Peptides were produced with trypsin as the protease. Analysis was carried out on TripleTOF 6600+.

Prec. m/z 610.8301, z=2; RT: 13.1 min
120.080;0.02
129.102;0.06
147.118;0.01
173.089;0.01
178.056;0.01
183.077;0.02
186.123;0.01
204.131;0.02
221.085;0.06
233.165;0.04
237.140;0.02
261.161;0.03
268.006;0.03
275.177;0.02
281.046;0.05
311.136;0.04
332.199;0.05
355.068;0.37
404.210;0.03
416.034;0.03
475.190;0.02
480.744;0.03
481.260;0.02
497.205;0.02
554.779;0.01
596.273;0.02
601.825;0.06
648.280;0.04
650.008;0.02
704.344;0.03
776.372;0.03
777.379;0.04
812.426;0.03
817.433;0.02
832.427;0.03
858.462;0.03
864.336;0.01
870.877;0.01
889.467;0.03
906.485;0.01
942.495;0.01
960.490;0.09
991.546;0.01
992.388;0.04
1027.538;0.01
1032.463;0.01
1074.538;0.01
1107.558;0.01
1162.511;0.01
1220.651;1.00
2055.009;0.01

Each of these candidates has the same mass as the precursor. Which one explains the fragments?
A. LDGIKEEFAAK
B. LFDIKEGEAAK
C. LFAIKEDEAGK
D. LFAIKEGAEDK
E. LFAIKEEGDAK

Pick C, LFAIKEDEAGK. In terms of matched b and y ions, the counts are 2 for A, 4 for B, 11 for C, 8 for D and 8 for E.

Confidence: 99%
Assigned peaks: {"204.131": "y2", "404.210": "y4", "648.280": "y6", "776.372": "y7", "889.467": "y8", "960.490": "y9", "480.744": "y9 2+", "1107.558": "y10", "261.161": "b2", "332.199": "b3", "817.433": "b7", "1074.538": "b10", "129.102": "y1-H2O", "186.123": "y2-H2O", "942.495": "y9-H2O", "233.165": "a2", "601.825": "prec-H2O 2+", "120.080": "immonium F"}